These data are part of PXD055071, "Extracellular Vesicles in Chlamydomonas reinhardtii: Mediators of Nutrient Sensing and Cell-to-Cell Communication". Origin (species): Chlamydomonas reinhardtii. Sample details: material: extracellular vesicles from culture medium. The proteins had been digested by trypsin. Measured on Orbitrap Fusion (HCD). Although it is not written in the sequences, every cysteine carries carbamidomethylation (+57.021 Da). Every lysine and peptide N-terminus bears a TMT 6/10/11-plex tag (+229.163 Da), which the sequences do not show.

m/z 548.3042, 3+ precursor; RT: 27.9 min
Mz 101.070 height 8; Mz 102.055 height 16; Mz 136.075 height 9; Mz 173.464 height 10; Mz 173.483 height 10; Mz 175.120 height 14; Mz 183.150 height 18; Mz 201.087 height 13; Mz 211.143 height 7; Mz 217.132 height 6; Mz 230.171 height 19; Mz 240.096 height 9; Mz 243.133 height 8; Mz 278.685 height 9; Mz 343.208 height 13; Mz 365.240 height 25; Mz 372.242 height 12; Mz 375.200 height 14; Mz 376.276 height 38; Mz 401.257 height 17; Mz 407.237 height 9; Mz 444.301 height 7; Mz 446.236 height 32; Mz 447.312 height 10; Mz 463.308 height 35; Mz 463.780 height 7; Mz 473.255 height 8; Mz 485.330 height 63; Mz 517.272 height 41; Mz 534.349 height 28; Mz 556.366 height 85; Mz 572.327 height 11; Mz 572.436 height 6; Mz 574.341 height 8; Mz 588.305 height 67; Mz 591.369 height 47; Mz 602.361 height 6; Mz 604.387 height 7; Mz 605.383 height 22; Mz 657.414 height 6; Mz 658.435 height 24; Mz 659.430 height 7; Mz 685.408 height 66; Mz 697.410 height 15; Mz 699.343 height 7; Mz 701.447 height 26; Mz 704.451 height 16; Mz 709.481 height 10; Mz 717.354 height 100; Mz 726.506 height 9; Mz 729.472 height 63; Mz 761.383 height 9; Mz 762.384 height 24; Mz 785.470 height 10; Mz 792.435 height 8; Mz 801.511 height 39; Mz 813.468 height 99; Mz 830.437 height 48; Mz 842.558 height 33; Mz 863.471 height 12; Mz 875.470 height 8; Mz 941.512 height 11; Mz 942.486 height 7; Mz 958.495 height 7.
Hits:
* AALAEQLEAAAAER (confident)
Molecular formula: C67[13C]4H120N19[15N]O24
Calculated mass: 1641.8889 Da
Error: +1.1 ppm
Share of listed intensity explained: 51%
Bond coverage: 11 of 13
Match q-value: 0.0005
Precursor neutral mass: 1641.891 Da
Stretches of unproven order: A1-A2, A12-E13
Fragment ions:
101.070 imm(Q)
102.055 imm(E)
175.120 y1
201.087 int AE
230.171 cleaved tag
243.133 int LE
372.242 b2
375.200 y3
446.236 y4
485.330 b3
517.272 y5
556.366 b4
588.305 y6
657.414 a5
685.408 b5
699.343 y7-H2O
717.354 y7
785.470 a6
813.468 b6
830.437 y8
958.495 y9